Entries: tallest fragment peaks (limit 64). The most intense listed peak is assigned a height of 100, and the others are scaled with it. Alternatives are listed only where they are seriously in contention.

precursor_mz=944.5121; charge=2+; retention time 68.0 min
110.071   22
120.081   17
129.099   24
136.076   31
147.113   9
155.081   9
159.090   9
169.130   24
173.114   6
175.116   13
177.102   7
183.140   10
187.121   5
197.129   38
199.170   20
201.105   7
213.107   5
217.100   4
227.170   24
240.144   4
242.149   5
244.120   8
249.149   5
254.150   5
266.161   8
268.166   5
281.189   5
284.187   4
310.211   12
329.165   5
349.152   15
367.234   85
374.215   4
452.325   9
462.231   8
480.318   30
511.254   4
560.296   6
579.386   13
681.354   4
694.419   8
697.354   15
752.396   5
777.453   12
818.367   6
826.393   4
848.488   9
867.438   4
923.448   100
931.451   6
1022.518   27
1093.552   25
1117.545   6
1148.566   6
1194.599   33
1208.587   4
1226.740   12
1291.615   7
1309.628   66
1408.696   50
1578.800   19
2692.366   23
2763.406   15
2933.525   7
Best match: [+26.0157]-VALGLVDTAVPEHWAQR [very likely]
Error: +5.0 ppm
Matched intensity: 61%
Backbone bonds with an ion: 13 of 16
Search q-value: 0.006
Order not shown by the fragments: V1-A2, A15-R17
Assignments: 923.448 y7, 367.234 b4, 1309.628 y11, 1408.696 y12, 197.129 b2, 1194.599 y10, 480.318 b5, 1022.518 y8, 1093.552 y9, 110.071 Imm-H, 1578.800 y14, 697.354 y5, 579.386 b6, 310.211 b3, 777.453 b8-H2O, 452.325 a5, 848.488 b9-H2O, 159.090 Imm-W, 694.419 b7, 1291.615 y11-H2O, 560.296 y4, 268.166 internal AVP, 242.149 internal ALG, 374.215 y3, 826.393 y6

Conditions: Species: Acipenser baerii. The sample: material: seminal plasma; treatment: LH-RH injection. The sample was digested using trypsin. Instrument used: Orbitrap Exploris 480.